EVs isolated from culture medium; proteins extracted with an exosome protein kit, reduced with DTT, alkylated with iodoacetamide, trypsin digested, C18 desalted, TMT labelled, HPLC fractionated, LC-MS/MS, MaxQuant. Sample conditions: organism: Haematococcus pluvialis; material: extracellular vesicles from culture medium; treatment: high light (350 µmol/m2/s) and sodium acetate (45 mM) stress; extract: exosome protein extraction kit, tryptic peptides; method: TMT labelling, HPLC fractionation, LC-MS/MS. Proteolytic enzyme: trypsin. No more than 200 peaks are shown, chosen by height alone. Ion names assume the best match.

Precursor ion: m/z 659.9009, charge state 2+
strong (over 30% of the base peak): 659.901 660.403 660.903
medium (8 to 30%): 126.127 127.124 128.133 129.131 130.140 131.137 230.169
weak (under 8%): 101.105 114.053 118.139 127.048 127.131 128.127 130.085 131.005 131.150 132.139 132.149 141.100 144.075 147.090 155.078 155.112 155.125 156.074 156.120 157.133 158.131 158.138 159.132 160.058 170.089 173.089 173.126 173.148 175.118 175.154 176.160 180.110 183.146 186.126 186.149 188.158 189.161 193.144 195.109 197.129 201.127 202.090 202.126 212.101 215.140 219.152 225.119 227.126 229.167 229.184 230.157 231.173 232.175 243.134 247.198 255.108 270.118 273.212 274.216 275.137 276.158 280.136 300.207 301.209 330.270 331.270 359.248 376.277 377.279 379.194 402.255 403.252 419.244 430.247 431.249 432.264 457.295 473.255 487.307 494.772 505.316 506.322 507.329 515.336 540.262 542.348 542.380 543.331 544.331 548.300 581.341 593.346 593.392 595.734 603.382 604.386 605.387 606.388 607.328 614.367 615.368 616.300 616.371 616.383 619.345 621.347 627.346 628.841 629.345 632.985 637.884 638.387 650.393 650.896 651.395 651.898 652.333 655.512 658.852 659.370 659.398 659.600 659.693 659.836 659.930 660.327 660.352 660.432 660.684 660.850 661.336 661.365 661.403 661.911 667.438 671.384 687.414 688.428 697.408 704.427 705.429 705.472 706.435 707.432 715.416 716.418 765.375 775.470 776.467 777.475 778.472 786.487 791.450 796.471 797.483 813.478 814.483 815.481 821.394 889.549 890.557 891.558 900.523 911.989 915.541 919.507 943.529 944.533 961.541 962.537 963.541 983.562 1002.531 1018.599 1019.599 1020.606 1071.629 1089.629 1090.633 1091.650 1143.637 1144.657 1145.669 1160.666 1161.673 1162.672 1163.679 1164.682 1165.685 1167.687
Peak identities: y1 at 376.277; y2 at 505.316; y3 at 604.386; y4 at 705.429; y5 at 776.467; y6 at 889.549; y7 at 1018.599; b1 at 301.209; b2 at 430.247; b3 at 543.331; b4 at 614.367; b5 at 715.416; b6 at 814.483; b7 at 943.529; y1-NH3 at 359.248; y2-H2O at 487.307; y4-H2O at 687.414; b5-H2O at 697.408; b6-H2O at 796.471; a1 at 273.212; a2 at 402.255; a3 at 515.336; a6 at 786.487; p-H2O^2 at 650.896; p^2 at 659.901; int. EL-CO at 215.140; int. EL at 243.134; tag ion at 230.169; tag reporter at 126.127; tag reporter at 127.124; tag reporter at 127.131; tag reporter at 128.127; tag reporter at 128.133; tag reporter at 129.131; tag reporter at 130.140; tag reporter at 131.137; tag reporter at 131.150; tag reporter M+1 at 132.139; tag ion M+1 at 231.173; tag ion M+2 at 232.175; a1 M+1 at 274.216; y1 M+1 at 377.279; b2 M+1 at 431.249; y2 M+1 at 506.322; y2 M+2 at 507.329; b3 M+1 at 544.331; y3 M+1 at 605.387; y3 M+2 at 606.388; b4 M+1 at 615.368; b4 M+2 at 616.371; p-H2O^2 M+1 at 651.395; p-H2O^2 M+2 at 651.898; y4 M+1 at 706.435; b5 M+1 at 716.418; y5 M+1 at 777.475; y5 M+2 at 778.472; b6 M+1 at 815.481; y6 M+1 at 890.557; y6 M+2 at 891.558; b7 M+1 at 944.533; y7 M+1 at 1019.599; y7 M+2 at 1020.606
Peptide: (tmt)-AELATVEK(tmt) (confidence 0.99)
Modifications: a TMT 6/10/11-plex tag on the N-terminus and a TMT 6/10/11-plex tag on K8 | Elemental formula: C53[13C]8H105N11[15N]2O18 | Calculated mass: 1317.7910 Da | Error: -2.8 ppm | Bond coverage: 7 of 7 | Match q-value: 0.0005 | Observed mass: 1317.787 Da | Order taken from the database: none